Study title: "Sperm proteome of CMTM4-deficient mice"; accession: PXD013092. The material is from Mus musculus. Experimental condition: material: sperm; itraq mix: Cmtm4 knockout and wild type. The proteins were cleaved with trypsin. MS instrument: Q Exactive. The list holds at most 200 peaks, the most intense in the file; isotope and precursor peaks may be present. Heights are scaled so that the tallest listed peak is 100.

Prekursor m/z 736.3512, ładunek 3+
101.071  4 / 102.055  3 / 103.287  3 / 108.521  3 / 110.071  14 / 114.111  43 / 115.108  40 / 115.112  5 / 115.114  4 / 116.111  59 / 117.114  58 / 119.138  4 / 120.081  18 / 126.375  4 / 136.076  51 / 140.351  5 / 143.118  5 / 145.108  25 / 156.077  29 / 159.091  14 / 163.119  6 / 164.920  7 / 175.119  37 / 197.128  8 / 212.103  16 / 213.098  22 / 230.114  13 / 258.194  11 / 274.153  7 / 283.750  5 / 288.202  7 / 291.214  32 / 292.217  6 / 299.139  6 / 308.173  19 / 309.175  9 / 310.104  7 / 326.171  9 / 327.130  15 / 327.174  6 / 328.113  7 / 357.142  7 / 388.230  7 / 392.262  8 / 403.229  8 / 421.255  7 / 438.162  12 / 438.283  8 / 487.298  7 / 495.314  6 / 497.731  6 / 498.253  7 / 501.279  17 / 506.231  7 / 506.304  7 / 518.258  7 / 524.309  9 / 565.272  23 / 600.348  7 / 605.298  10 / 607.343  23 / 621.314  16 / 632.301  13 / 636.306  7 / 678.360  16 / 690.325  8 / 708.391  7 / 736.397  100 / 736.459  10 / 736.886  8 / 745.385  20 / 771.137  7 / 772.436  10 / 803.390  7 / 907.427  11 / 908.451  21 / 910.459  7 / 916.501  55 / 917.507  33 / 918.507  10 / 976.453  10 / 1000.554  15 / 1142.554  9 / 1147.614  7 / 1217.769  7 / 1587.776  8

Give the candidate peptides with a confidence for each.
(itraq4)-EYQLNDSAAYYLNDLDR (prob. 0.99)

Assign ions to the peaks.
y1 175.119
y3 403.229
y4 518.258
y5 632.301
y6 745.385
y7 908.451
y9 1142.554
b1 274.153
b3 565.272
b4 678.360
b6 907.427
b7-H2O 976.453
internal-SAA-H2O 212.103
internal-SAA 230.114
immonium Q 101.071
immonium E 102.055
immonium Y 136.076
whole tag 145.108
reporter 114.111
reporter 115.108
reporter 115.112
reporter 115.114
reporter 116.111
reporter 117.114

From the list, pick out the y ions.
y1, y3, y4, y5, y6, y7 and y9.